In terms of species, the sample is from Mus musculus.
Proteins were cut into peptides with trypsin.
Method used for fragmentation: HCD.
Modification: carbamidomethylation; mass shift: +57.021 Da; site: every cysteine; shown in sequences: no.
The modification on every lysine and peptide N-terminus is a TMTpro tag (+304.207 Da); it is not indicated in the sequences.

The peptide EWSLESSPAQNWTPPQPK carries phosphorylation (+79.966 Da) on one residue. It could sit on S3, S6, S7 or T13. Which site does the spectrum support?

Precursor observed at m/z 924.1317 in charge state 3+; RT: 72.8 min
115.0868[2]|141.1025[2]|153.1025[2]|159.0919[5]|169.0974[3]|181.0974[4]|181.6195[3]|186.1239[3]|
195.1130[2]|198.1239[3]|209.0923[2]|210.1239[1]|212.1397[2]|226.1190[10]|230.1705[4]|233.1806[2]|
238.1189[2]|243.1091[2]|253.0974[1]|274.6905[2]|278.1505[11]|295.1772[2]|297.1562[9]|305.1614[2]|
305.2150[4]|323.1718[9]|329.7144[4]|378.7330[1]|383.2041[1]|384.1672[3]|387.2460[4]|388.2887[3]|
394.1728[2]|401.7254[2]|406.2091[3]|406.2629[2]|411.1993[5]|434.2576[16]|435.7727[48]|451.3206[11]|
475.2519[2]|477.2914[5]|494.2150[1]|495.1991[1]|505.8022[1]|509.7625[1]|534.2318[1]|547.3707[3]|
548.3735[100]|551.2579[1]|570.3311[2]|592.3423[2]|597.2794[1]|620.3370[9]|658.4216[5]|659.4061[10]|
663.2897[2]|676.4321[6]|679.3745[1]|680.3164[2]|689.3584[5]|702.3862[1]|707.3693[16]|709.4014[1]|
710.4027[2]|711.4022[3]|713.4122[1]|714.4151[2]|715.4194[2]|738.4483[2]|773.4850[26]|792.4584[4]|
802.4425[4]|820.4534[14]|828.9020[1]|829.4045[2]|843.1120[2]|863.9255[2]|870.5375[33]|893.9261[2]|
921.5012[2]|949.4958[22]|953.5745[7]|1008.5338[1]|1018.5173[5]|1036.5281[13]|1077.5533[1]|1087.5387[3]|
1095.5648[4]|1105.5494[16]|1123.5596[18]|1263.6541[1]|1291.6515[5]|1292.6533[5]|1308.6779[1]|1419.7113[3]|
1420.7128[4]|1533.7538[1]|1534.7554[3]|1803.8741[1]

The site of modification is T13; the peptide is EWSLESSPAQNWT[+79.9663]PPQPK. Fits T13, not S7: b7 at 1123.5596, b9 at 1291.6515 and b10 at 1419.7113. Evidence: b6 at 1036.5281, b7 at 1123.5596 and b9 at 1291.6515. Fits T13. Does not fit S6. Putting the modification on T13 matches b3 at 707.3693, b5 at 949.4958 and b7 at 1123.5596; putting it on S3 does not.

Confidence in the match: firm, 99%
Labelled peaks:
141.10 internal PA-CO
159.09 Imm-W
169.10 internal PA
195.11 internal PP
198.12 internal PQ-CO
226.12 internal PQ
243.11 internal QN
274.69 y2^2
297.16 internal PAQ
305.22 whole tag
323.17 internal PPQ
378.73 y4-NH3^2
387.25 y4^2
406.26 a1
411.20 internal PAQN
434.26 b1
435.77 y5^2
451.32 y1
477.29 y6-H3PO4^2
548.37 y2
570.33 y7-H3PO4^2
592.34 a2
597.28 internal PAQNW
620.34 b2
658.42 y3-H2O
659.41 y3-NH3
676.43 y3
679.37 a3
689.36 b3-H2O
707.37 b3
773.49 y4
792.46 a4
802.44 b4-H2O
820.45 b4
870.54 y5
921.50 a5
949.50 b5
953.57 y6-H3PO4
1008.53 a6
1018.52 b6-H2O
1036.53 b6
1095.56 a7
1105.55 b7-H2O
1123.56 b7
1263.65 a9
1291.65 b9
1292.65 b9+i
1419.71 b10
1420.71 b10+i
1533.75 b11
1803.87 y13-H2O